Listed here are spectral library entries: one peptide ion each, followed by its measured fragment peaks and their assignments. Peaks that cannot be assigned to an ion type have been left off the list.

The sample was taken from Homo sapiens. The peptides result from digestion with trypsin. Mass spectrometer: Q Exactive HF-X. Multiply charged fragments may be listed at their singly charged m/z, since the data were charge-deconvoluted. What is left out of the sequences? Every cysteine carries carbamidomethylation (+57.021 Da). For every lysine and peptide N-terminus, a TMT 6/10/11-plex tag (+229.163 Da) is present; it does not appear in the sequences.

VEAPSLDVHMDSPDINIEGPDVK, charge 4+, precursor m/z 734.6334
110.071; 0.434 [imm. H]
230.170; 0.489 [whole tag]
256.129; 0.122 [internal APS]
270.108; 0.193 [internal GPD]
376.275; 0.895 [y1]
458.281; 0.156 [b2]
475.344; 0.584 [y2]
529.319; 0.207 [b3]
590.371; 0.321 [y3]
687.423; 0.598 [y4]
744.446; 0.509 [y5]
873.490; 0.188 [y6]
941.514; 0.546 [b7]
1040.583; 0.419 [b8]
1177.642; 0.532 [b9]
1308.682; 0.138 [b10]
1423.708; 0.609 [b11]
1492.730; 0.193 [b12-H2O]
1510.740; 0.455 [b12]
1722.820; 1.000 [b14]
1835.904; 0.128 [b15]
1949.945; 0.359 [b16]
Est. probability: 99%

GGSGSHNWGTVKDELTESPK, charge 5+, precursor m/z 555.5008
102.055; 0.187 [imm. E]
110.071; 0.516 [imm. H]
159.092; 0.062 [imm. W]
230.170; 0.519 [whole tag]
231.098; 0.061 [internal TE]
237.168; 0.499 [y2^2]
376.276; 0.883 [y1]
473.329; 1.000 [y2]
488.267; 0.055 [b4]
560.361; 0.241 [y3]
671.393; 0.059 [y4-H2O]
684.362; 0.298 [a6]
694.347; 0.083 [b6-H2O]
712.358; 0.477 [b6]
798.406; 0.101 [a7]
826.401; 0.841 [b7]
984.486; 0.150 [a8]
1012.480; 0.183 [b8]
1052.476; 0.115 [b9-NH3]
1069.504; 0.159 [b9]
1152.538; 0.201 [b10-H2O]
1170.549; 0.081 [b10]
1626.878; 0.142 [b12]
1723.881; 0.491 [b13-H2O]
1741.903; 0.299 [b13]
1842.949; 0.074 [a14]
1853.922; 0.168 [b14-NH3]
1870.946; 0.433 [b14]
2068.063; 0.083 [b16-NH3]
Est. probability: 99%

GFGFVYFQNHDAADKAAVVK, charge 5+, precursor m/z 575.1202
101.071; 0.100 [imm. Q]
110.071; 0.754 [imm. H]
120.081; 0.577 [imm. F]
136.076; 0.471 [imm. Y]
230.170; 0.715 [whole tag]
376.276; 0.644 [y1]
434.260; 0.078 [b2]
475.344; 0.303 [y2]
491.281; 0.429 [b3]
610.355; 0.331 [a4]
638.350; 0.526 [b4]
737.419; 0.167 [b5]
1073.745; 0.152 [y6]
1149.580; 1.000 [b17^2]
1259.808; 0.077 [y8]
1330.848; 0.150 [y9]
1445.874; 0.166 [y10]
Est. probability: 99%

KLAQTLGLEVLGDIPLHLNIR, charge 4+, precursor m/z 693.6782
102.055; 0.050 [imm. E]
110.071; 0.111 [imm. H]
171.113; 0.038 [internal LG]
175.119; 0.073 [y1]
230.170; 0.163 [whole tag]
286.140; 0.047 [internal LGD]
402.246; 0.039 [y3]
515.330; 0.090 [y4]
652.389; 0.260 [y5]
765.473; 0.095 [y6]
771.549; 0.033 [b3]
862.526; 0.586 [y7]
886.520; 0.258 [y16^2]
899.608; 0.072 [b4]
975.609; 0.081 [y8]
1000.657; 0.172 [b5]
1113.743; 0.146 [b6]
1147.658; 0.079 [y10]
1170.762; 0.611 [b7]
1242.743; 0.056 [b19^2]
1260.739; 0.033 [y11]
1283.846; 0.366 [b8]
1384.893; 0.070 [a9]
1412.889; 1.000 [b9]
1511.957; 0.289 [b10]
1797.089; 0.131 [b13]
Est. probability: 99%